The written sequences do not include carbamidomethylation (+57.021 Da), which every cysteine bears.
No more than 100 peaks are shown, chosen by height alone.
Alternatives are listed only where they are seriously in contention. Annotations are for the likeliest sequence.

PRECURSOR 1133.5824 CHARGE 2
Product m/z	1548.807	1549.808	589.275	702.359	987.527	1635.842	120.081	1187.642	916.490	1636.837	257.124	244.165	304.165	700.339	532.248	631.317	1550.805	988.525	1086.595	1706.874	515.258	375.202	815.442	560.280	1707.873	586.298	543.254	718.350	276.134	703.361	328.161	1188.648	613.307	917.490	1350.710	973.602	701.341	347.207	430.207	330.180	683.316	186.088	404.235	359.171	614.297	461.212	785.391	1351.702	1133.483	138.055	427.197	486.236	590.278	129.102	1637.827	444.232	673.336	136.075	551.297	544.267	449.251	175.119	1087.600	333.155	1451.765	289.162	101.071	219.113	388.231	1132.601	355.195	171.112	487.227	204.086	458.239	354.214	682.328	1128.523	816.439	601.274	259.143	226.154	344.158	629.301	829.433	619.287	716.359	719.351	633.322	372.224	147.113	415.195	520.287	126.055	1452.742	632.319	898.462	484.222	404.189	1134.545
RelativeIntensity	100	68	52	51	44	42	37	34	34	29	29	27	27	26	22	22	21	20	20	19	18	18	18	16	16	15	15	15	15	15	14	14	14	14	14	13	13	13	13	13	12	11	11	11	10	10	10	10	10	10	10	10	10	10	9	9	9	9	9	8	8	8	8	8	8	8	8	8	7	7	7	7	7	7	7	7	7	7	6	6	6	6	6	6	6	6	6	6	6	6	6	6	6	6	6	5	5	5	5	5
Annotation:
imm(Q)	101.071
imm(F)	120.081
a2	129.102
imm(Y)	136.075
y1	147.113
int. VA	171.112
int. GQ	186.088
int. FA	219.113
y2-H2O	226.154
y2	244.165
int. AGQ	257.124
int. GFA	276.134
b3	304.165
int. AGQA	328.161
int. GFAG	333.155
int. GQAS	344.158
a4	347.207
y3-H2O	354.214
y3-NH3	355.195
y3	372.224
b4	375.202
int. FAGQ	404.189
y4	532.248
b6-NH3	543.254
b6	560.280
y5	589.275
y5 isotope	590.278
b7-H2O	613.307
b7-NH3	614.297
b7	631.317
b7 isotope	632.319
int. PTYTVA	633.322
b8-H2O	700.339
b8-H2O isotope	701.341
y6	702.359
y6 isotope	703.361
b8	718.350
b8 isotope	719.351
y7	815.442
y7 isotope	816.439
y8	916.490
y8 isotope	917.490
y9	987.527
y9 isotope	988.525
y10	1086.595
y10 isotope	1087.600
y11	1187.642
y11 isotope	1188.648
y12	1350.710
y12 isotope	1351.702
y13	1451.765
y14	1548.807
y14 isotope	1549.808
y14 2nd isotope	1550.805
y15	1635.842
y15 isotope	1636.837
y15 2nd isotope	1637.827
y16	1706.874
y16 isotope	1707.873
Peptide call: VGFAGQASPTYTVATILGCQPK (prob. 0.99)
Mods: only the fixed ones
Calculated mass: 2265.1464 Da
Intensity explained: 76%

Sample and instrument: Organism: Homo sapiens. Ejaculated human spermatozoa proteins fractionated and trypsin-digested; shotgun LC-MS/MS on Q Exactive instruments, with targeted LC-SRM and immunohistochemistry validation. Conditions of this sample: material: ejaculated spermatozoa. Digest: trypsin. Frag. method: HCD.